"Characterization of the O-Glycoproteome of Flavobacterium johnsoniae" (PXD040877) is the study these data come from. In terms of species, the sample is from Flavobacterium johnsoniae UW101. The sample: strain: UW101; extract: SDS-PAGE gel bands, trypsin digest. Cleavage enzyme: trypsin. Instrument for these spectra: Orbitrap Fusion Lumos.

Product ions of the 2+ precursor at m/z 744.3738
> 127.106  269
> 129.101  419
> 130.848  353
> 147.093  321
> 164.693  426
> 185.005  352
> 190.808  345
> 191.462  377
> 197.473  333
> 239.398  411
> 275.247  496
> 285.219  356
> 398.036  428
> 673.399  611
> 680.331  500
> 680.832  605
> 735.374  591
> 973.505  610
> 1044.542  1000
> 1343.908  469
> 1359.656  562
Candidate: KDAEANADADRIAK 90%
Formula: C60H102N20O24
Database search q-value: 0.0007
Protein match: Chaperone protein DnaK (dnaK, A5FGL1)
Protein positions: 511-524
Ion assignments: y10 1044.542; y6 673.399; y9 973.505; y13(2+) isotope 680.832; prec-18(2+) 735.374; y13 1359.656; y13(2+) 680.331; y1-18 129.101